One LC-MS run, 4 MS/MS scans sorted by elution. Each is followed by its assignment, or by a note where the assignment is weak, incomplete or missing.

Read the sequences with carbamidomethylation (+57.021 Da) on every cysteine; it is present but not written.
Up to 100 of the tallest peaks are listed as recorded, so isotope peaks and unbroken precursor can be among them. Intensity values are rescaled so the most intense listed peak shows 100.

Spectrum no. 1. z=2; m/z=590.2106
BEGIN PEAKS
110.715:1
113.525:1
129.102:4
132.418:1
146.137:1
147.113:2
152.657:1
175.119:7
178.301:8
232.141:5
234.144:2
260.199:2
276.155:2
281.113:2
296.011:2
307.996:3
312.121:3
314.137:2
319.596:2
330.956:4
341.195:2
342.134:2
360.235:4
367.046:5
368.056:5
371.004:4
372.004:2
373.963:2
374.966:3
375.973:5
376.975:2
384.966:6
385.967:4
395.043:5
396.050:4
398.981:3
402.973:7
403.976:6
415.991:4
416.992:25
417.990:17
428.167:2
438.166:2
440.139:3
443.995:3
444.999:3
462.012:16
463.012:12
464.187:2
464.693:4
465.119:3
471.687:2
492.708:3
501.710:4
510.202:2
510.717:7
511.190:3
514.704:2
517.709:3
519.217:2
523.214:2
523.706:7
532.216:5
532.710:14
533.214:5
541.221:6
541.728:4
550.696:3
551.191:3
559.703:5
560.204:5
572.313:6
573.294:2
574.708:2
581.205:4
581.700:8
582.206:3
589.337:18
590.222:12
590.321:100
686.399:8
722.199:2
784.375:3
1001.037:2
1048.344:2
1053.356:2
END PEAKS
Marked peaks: none made
Proposed sequence: unknown
Neutral mass: 1178.407 Da

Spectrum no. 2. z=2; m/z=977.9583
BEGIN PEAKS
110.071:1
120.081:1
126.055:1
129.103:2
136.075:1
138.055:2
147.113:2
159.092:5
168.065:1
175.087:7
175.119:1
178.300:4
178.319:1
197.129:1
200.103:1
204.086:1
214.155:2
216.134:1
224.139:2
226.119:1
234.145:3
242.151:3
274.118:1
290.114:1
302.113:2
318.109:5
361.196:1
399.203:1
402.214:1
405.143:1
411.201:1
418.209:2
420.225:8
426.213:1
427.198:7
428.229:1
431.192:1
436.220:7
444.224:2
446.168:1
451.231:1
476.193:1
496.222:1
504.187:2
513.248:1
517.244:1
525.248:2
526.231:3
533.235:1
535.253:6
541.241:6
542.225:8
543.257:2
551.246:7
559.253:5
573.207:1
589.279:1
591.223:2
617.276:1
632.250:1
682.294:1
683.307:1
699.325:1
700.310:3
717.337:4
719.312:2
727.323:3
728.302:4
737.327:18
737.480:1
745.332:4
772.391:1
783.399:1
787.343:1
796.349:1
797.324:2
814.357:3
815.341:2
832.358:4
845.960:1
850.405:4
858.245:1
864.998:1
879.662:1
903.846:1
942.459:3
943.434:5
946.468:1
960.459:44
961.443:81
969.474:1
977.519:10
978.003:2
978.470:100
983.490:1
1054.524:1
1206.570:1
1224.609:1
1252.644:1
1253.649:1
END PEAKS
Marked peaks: none made
Proposed sequence: not identified
Neutral mass: 1953.902 Da

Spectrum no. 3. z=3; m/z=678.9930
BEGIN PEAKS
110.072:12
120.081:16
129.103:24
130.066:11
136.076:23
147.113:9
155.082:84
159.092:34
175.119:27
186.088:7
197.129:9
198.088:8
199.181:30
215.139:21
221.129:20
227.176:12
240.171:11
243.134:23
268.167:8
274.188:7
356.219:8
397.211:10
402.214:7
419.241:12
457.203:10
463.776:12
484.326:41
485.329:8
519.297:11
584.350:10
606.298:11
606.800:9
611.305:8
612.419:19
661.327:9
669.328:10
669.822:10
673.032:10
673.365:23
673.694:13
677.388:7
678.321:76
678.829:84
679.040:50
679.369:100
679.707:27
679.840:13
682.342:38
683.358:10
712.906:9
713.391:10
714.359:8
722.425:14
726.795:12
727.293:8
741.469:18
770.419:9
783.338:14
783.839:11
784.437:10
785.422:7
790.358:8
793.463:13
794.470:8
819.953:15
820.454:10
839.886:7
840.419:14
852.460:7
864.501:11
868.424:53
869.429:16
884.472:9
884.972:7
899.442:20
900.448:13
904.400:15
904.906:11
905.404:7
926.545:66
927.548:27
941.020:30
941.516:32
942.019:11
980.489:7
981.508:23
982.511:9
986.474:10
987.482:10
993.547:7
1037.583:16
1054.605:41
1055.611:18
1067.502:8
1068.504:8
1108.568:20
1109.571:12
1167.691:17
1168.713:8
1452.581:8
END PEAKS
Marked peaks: none made
Proposed sequence: none found
Neutral mass: 2033.957 Da

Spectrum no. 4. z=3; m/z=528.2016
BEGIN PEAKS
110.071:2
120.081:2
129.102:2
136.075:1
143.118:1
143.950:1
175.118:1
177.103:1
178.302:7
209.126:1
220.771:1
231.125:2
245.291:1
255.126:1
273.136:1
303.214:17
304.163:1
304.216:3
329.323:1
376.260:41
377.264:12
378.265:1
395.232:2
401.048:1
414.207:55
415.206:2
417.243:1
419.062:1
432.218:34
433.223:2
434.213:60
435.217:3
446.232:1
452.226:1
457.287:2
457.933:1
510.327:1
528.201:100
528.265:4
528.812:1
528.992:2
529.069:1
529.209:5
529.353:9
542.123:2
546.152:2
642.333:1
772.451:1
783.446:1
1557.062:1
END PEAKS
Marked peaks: none made
Proposed sequence: no confident match
Neutral mass: 1581.583 Da

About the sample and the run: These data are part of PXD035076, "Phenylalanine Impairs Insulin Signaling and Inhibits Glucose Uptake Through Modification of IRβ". The sample is from Homo sapiens. The study asks whether phenylalanine impairs insulin signalling by modifying the insulin receptor. FLAG-tagged insulin receptor was expressed in HepG2 cells grown without or with methyl-phenylalanine, immunoprecipitated and analysed by LC-MS/MS to detect phenylalanylation of lysine 1057/1079 of the receptor beta chain. Experimental condition: strain: HepG2; material: cells; genotype: ectopic expression of FLAG-tagged insulin receptor; extract: anti-FLAG immunoprecipitation of insulin receptor, on-bead trypsin digest. Protein digestion was performed with trypsin. Acquisition details: instrument Orbitrap Fusion Lumos, fragmentation HCD.